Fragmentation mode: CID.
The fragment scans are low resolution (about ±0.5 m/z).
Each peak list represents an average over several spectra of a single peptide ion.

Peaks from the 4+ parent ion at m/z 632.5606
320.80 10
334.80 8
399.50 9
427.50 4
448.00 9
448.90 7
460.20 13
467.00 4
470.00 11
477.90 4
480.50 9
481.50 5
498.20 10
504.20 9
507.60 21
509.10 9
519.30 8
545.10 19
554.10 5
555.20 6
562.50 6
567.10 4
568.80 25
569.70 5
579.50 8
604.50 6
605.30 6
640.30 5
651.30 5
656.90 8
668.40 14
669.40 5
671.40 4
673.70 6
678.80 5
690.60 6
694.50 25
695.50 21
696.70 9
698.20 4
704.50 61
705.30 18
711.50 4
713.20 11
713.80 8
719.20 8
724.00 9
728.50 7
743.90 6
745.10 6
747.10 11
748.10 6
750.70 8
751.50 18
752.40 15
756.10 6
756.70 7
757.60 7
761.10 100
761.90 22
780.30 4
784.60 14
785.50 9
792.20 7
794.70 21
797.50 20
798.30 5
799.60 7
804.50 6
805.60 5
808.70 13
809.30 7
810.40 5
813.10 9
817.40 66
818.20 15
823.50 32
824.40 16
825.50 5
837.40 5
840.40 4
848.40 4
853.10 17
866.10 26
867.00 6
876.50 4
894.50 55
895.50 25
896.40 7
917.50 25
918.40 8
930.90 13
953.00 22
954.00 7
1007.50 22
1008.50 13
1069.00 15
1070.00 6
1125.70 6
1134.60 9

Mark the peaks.
m/z 399.50: b7^2+
m/z 448.00: y8^2+
m/z 460.20: y4
m/z 498.20: b4
m/z 555.20: b5
m/z 651.30: b6-NH3
m/z 668.40: b6
m/z 669.40: b6 13C
m/z 694.50: y6
m/z 704.50: b12^2+
m/z 761.10: b13^2+
m/z 784.60: y14^2+
m/z 797.50: b7
m/z 817.40: b14^2+
m/z 823.50: y7
m/z 824.40: y7 13C
m/z 853.10: b15^2+
m/z 866.10: y15^2+
m/z 876.50: y8-H2O
m/z 894.50: y8
m/z 895.50: y8 13C
m/z 917.50: b16^2+
m/z 953.00: b17^2+
m/z 1069.00: b19-H2O^2+
m/z 1134.60: b20^2+

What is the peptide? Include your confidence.
M(ox)VHNGIEYGDM(ox)QLIAEAYSLLK [confident]

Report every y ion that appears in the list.
y4, y6, y7, y8, y14 and y15.

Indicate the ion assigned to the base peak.
The peak at m/z 761.10 belongs to b13^2+, i.e. the first 13 residues (MVHNGIEYGDMQL), charge 2+.